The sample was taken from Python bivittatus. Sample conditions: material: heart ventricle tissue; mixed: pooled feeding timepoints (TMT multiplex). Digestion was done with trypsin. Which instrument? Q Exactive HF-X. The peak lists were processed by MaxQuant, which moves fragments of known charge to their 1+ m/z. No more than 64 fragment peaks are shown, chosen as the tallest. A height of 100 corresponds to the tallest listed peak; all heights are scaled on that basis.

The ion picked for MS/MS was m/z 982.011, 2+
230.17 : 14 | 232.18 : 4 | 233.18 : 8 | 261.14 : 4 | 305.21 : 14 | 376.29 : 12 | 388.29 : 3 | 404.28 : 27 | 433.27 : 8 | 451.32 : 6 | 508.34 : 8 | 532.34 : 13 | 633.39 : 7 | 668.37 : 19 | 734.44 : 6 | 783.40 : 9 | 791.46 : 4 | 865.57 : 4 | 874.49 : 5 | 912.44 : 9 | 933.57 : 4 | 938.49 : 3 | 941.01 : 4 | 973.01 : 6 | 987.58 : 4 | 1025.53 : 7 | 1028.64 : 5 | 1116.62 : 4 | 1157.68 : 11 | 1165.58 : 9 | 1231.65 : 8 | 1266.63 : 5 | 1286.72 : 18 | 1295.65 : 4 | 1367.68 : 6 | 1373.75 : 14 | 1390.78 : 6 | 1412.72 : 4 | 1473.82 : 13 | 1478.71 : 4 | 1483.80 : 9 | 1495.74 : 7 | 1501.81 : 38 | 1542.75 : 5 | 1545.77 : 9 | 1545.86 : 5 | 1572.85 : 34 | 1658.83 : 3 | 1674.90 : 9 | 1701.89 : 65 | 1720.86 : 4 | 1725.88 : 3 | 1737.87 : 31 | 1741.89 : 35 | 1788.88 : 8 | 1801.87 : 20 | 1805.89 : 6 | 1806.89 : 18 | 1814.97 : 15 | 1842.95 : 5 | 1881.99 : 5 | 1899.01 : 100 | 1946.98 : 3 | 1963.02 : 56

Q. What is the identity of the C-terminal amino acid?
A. It is lysine (K).

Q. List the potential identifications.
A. [TMTpro]-VQTTGM[Oxidation]IEDC[Carbamidomethyl]GK[TMTpro]
Match confidence: 99%
Close rivals: none close

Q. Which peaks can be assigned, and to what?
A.
* 451.32 = y1+
* 508.34 = y2+
* 668.37 = y3+
* 783.40 = y4+
* 912.44 = y5+
* 1025.53 = y6+
* 404.28 = b1+
* 532.34 = b2+
* 633.39 = b3+
* 734.44 = b4+
* 791.46 = b5+
* 938.49 = b6+
* 1295.65 = b9+
* 1165.58 = y8-CH4SO+
* 1266.63 = y9-CH4SO+
* 1367.68 = y10-CH4SO+
* 1495.74 = y11-CH4SO+
* 874.49 = b6-CH4SO+
* 987.58 = b7-CH4SO+
* 1116.62 = b8-CH4SO+
* 1231.65 = b9-CH4SO+
* 376.29 = a1+
* 973.01 = parent-H2O++
* 1963.02 = parent+
* 305.21 = tag ion

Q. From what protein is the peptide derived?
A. Dystrobrevin alpha isoform X1 (DTNA, A0A9F5J4H5), residues 2 to 13.

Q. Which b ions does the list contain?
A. b1, b2, b3, b4, b5, b6 and b9.